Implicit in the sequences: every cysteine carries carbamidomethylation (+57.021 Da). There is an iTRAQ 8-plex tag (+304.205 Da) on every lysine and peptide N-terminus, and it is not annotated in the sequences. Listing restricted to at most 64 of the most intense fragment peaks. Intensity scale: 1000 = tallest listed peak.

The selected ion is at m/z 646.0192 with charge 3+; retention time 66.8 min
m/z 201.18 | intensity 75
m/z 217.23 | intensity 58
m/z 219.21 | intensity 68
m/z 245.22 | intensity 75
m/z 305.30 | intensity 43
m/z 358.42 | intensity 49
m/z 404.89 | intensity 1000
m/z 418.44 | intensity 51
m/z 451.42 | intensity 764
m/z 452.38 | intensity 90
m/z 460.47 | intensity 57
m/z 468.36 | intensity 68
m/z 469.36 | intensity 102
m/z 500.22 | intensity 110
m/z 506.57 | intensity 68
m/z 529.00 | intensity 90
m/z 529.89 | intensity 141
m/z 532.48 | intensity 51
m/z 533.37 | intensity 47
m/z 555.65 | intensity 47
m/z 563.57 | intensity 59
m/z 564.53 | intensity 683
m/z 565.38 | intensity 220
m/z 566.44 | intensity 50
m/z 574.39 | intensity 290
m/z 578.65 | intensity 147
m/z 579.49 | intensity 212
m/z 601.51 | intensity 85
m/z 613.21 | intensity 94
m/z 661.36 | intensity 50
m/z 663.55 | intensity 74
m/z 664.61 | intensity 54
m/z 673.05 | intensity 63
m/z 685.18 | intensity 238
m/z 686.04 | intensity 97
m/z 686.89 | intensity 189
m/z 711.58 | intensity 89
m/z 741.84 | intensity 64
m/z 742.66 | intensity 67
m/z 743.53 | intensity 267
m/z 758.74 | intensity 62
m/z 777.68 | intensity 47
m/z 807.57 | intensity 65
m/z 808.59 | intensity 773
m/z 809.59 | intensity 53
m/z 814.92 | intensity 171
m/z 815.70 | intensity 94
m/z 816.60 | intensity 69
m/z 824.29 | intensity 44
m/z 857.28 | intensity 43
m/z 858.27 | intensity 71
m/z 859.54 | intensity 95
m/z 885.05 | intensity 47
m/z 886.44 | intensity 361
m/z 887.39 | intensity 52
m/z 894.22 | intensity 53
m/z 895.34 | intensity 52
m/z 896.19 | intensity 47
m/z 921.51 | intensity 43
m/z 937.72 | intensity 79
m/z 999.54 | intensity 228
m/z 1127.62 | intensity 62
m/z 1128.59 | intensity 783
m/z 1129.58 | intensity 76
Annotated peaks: 451.42 = y1+ | 564.53 = y2+ | 711.58 = y3+ | 808.59 = y4+ | 404.89 = y4++ | 937.72 = y5+ | 469.36 = y5++ | 468.36 = b1+ | 886.44 = b5+ | 999.54 = b6+ | 500.22 = b6++ | 1128.59 = b7+ | 613.21 = b8++ | 686.89 = b9++ | 743.53 = b10++ | 574.39 = y7-H2O++ | 452.38 = y1+ M+1 | 565.38 = y2+ M+1 | 809.59 = y4+ M+1 | 887.39 = b5+ M+1 | 1129.58 = b7+ M+1
ID: YSDTDIEPFLK (confidence 0.99)
Elemental formula: C75[13C]14H138N18[15N]2O27; Theoretical neutral mass: 1935.0451 Da; Precursor mass error: -4.8 ppm; Matched intensity: 66%; Neutral mass: 1935.036 Da

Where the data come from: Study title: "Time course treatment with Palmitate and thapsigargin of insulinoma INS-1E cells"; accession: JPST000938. This one is from Rattus rattus. Conditions of this sample: material: INS-1E insulinoma cells; strain: INS-1E. The proteins underwent trypsin digestion. Instrument = LTQ Orbitrap Velos; fragmentation = CID. MS2 resolution: low (0.5 m/z tolerance).